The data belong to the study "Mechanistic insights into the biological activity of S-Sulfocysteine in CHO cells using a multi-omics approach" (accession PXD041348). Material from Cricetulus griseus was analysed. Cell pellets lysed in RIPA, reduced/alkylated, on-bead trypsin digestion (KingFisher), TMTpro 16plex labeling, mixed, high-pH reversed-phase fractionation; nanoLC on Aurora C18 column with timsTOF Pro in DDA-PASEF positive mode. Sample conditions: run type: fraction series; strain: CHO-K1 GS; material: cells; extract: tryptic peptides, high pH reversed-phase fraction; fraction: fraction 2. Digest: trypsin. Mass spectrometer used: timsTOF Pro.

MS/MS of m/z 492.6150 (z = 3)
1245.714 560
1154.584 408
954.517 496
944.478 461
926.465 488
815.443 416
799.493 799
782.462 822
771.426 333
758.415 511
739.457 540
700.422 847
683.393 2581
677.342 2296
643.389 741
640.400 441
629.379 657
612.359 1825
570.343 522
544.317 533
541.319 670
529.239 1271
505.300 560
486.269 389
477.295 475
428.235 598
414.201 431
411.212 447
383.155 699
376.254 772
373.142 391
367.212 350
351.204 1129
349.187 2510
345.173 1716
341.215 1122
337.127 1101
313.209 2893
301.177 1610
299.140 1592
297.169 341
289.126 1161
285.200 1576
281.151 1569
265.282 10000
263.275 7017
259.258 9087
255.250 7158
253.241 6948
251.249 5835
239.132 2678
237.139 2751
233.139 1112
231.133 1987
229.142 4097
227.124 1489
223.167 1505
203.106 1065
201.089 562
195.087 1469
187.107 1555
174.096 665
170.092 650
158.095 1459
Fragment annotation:
y1-NH3 158.10
y2-H2O 313.21
b1 376.25
y3-NH3 428.24
a2 477.30
y9²⁺ 486.27
b2 505.30
y4-NH3 541.32
y5-NH3 612.36
y5 629.38
b4 677.34
y6-NH3 683.39
y6 700.42
b5-H2O 758.42
y7-NH3 782.46
y7 799.49
y9-NH3 954.52
Best candidate: (tmtpro)-AEGDVAALNRR - very likely
Formula: C55[13C]7H107N19[15N]2O20 | Monoisotopic mass: 1474.8177 Da | Precursor error: +3.7 ppm | Share of listed intensity explained: 17% | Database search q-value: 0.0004 | Neutral mass: 1474.823 Da | Residues the ladder does not order: G3-D4, A7-R11